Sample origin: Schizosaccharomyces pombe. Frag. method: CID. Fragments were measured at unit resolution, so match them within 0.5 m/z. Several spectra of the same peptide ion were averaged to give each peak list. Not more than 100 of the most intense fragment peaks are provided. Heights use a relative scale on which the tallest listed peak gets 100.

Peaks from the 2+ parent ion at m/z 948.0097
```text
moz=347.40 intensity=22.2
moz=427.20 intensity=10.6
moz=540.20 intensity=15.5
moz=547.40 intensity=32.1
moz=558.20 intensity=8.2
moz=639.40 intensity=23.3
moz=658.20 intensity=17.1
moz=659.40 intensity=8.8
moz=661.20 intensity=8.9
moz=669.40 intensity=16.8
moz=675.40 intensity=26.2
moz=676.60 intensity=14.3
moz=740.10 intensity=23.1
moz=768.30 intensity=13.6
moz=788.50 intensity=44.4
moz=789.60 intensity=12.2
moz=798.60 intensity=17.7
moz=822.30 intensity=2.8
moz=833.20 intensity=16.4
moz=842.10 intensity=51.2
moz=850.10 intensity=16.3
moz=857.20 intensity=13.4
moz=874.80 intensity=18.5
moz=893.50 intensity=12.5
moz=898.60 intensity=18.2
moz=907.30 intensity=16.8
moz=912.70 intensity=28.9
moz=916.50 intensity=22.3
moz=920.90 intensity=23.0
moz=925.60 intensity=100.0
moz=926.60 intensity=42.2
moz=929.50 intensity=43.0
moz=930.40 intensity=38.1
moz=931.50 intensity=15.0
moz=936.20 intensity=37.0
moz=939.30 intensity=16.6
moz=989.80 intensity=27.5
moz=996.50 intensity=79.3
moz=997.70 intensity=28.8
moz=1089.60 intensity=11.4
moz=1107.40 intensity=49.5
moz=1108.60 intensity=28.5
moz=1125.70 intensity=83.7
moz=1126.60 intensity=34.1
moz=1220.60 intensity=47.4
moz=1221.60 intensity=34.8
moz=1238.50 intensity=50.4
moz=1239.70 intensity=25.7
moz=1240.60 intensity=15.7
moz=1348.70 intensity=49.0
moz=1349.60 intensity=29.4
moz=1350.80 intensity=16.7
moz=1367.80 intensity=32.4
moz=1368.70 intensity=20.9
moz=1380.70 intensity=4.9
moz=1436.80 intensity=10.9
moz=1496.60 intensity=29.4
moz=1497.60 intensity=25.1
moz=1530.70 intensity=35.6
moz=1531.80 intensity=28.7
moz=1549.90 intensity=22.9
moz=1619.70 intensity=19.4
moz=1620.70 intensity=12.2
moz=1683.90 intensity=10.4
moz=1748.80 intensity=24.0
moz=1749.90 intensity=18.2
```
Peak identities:
347.40,y(3)
547.40,y(5)
675.40,y(6)
788.50,y(7)
925.60,y(8)
996.50,y(9)
1125.70,y(10)
1238.50,y(11)
1367.80,y(12)
1496.60,y(13)
798.60,y(14) 2+
842.10,y(15) 2+
898.60,y(16) 2+
1107.40,b(10)
1220.60,b(11)
1348.70,b(12)
1619.70,b(15)
1748.80,b(16)
639.40,b(6)-H2O
1089.60,b(10)-H2O
939.30,prec-H2O 2+
676.60,y(6) iso1
789.60,y(7) iso1
926.60,y(8) iso1
1108.60,b(10) iso1
1126.60,y(10) iso1
1221.60,b(11) iso1
1239.70,y(11) iso1
1349.60,b(12) iso1
1368.70,y(12) iso1
1497.60,y(13) iso1
1620.70,b(15) iso1
1749.90,b(16) iso1
Peptide call: VLSVEEIEAHLQSIAEK (confident, 99%)
Theoretical neutral mass: 1894.0048 Da